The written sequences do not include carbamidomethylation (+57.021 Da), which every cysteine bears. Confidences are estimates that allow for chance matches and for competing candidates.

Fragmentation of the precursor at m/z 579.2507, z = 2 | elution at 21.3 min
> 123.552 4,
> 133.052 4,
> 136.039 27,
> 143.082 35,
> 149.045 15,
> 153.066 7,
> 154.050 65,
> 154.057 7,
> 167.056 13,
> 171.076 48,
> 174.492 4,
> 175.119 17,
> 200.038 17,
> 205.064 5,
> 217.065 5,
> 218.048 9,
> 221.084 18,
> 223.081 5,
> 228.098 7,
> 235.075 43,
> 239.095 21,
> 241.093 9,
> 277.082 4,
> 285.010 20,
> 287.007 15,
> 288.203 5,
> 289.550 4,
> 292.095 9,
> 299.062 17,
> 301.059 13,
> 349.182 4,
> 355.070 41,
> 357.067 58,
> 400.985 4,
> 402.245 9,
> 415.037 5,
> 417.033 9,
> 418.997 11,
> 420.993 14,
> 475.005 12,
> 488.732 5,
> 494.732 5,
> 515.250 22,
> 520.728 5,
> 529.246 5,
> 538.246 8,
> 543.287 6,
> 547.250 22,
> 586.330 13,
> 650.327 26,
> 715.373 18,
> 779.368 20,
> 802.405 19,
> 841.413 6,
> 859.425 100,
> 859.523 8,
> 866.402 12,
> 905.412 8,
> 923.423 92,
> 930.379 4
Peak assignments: b2-64 = 171.076, y1 = 175.119, b2-18 = 217.065, b3-64 = 228.098, b2 = 235.075, y2 = 288.203, b3 = 292.095, y3 = 402.245, parent-64^2 = 547.250, y5-64 = 586.330, y5 = 650.327, y6-64 = 715.373, y6 = 779.368, y7-64 = 802.405, y8-64 = 859.425, y7 = 866.402, y8-18 = 905.412, y8 = 923.423
Top hit: SM(+15.99)GSETM(+15.99)NIR
ID confidence: 99%
Also possible: none
Modified residues: oxidation on M2 and oxidation on M7
Calculated monoisotopic mass: 1156.4853 Da
Precursor mass error: +1.4 ppm
Backbone bonds with an ion: 7 of 9
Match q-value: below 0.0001
From protein: C2 domain protein, putative (EHI_015290, C4M0W7)
Position in protein: 25-34
Precursor neutral mass: 1156.487 Da
Residues whose order the peaks leave open: S1-M2, T6-M7

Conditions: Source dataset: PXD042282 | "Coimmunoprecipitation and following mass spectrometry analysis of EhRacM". The sample derives from Entamoeba histolytica HM-1:IMSS. Experimental condition: strain: HM-1:IMSS; material: trophozoites; genotype: HA-EhRacM overexpression; treatment: DSP crosslinking; medium: BIS medium; extract: anti-HA co-immunoprecipitation eluate. Peptides were produced with trypsin as the protease. Instrument of acquisition: Orbitrap Fusion Lumos.